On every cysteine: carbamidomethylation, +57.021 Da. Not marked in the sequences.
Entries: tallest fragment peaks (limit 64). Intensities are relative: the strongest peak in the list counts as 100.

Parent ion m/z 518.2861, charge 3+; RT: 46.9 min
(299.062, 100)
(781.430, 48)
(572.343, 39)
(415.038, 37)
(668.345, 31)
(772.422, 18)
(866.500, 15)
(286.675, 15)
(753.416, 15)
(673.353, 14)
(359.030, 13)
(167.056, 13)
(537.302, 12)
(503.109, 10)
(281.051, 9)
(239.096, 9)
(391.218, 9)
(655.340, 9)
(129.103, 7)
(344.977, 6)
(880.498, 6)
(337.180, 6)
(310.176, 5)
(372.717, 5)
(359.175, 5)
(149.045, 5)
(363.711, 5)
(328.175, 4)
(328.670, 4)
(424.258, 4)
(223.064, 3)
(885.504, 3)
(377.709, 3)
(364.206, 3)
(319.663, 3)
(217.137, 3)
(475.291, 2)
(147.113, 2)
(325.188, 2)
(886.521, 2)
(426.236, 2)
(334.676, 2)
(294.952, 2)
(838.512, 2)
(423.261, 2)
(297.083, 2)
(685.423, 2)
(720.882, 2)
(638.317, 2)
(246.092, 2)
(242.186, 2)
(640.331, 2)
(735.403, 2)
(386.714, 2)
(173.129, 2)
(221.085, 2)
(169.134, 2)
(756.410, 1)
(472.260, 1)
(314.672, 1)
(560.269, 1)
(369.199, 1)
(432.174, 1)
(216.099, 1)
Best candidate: LKSQDTVLMNLYK
Confidence: 99%
Could also be: none
Theoretical neutral mass: 1551.8331 Da | Mass error: +2.2 ppm | Source protein: Pre-rRNA-processing protein TSR1 homolog (TSR1, Q2NL82) | Location: 759-771 | Taxon: Homo sapiens | Order not shown by the fragments: L1-K2, S3-T6
Matched peaks: {"y(1)-H2O": 129.103, "y(1)": 147.113, "b(2)": 242.186, "y(2)": 310.176, "b(6)-H2O²⁺": 328.175, "b(6)-NH3²⁺": 328.670, "y(5)²⁺": 334.676, "b(6)²⁺": 337.180, "internal LMN": 359.175, "b(7)-H2O²⁺": 377.709, "b(7)²⁺": 386.714, "y(6)²⁺": 391.218, "y(3)": 423.261, "internal SQDT": 432.174, "internal LMNL": 472.260, "y(4)": 537.302, "b(6)-H2O": 655.340, "y(5)": 668.345, "b(6)": 673.353, "b(7)": 772.422, "y(6)": 781.430, "y(7)": 880.498, "b(8)": 885.504}

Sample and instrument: In terms of species, the sample is from Homo sapiens. Digestion protease: trypsin. For these spectra the fragmentation method was HCD.